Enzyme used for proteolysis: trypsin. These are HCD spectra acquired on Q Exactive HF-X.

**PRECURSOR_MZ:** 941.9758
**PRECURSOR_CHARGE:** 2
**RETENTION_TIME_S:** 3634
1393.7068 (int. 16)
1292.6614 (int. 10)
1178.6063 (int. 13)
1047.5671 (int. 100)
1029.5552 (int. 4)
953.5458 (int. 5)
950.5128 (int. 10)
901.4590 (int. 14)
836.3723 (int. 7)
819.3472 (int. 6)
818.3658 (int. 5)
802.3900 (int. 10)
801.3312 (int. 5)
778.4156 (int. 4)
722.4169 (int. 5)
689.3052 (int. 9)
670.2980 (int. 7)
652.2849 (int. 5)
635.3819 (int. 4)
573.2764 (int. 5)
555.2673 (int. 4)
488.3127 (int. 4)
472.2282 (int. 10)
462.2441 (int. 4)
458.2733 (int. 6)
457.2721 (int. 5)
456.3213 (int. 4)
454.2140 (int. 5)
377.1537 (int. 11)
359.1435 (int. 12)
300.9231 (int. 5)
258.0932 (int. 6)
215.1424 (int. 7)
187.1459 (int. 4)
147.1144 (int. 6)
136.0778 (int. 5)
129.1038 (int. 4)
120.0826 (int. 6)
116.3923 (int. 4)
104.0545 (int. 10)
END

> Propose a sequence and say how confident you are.
GSMTLTNMPPMSFELVK (near certain, 99%)

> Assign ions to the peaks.
ion	m/z
y1+	147.1144
y4+	488.3127
y5+	635.3819
y6+	722.4169
y8+	950.5128
y9+	1047.5671
y10+	1178.6063
y11+	1292.6614
y12+	1393.7068
b4+	377.1537
b8+	836.3723
y1-H2O+	129.1038
y9-H2O+	1029.5552
b3-H2O+	258.0932
b4-H2O+	359.1435
b5-H2O+	472.2282
b6-H2O+	573.2764
b8-H2O+	818.3658
b8-NH3+	819.3472
int TL-CO	187.1459
int TL	215.1424
int PPMSFE	689.3052
M immonium	104.0545
F immonium	120.0826

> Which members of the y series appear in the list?
y1, y4, y5, y6, y8, y9, y10, y11 and y12.

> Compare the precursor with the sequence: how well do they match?
Referenced to the computed m/z of 941.9592, the error is +17.6 ppm.

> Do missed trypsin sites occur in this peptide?
None were missed.